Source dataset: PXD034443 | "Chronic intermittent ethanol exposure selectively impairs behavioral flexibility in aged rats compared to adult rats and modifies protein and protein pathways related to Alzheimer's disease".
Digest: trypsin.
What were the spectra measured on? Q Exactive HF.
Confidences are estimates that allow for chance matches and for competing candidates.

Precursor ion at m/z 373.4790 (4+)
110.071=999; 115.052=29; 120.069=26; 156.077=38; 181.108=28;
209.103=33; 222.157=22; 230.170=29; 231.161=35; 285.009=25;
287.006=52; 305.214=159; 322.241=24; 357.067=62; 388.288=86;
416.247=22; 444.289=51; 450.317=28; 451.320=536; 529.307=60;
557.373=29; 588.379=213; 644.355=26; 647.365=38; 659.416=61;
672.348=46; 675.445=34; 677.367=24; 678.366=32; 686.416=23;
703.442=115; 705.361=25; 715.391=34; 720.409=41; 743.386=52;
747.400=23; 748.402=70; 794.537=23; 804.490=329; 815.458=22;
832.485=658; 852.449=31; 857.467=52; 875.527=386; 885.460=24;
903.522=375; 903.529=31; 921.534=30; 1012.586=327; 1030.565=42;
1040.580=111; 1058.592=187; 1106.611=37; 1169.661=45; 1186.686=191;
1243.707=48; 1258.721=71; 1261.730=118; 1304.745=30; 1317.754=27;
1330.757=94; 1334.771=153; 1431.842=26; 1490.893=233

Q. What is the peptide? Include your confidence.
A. [TMTpro]-RLEEAHK[TMTpro]
P(correct): 99%
Close rivals: -

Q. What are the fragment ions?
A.
451.320  y(1)
588.379  y(2)
659.416  y(3)
231.161  b(1)²⁺
703.442  b(3)
832.485  b(4)
903.522  b(5)
1040.580  b(6)
557.373  b(2)-NH3
686.416  b(3)-NH3
815.458  b(4)-NH3
675.445  a(3)
804.490  a(4)
875.527  a(5)
1012.586  a(6)
1490.893  precursor
181.108  int AH-CO
209.103  int AH
110.071  imm. H
305.214  intact tag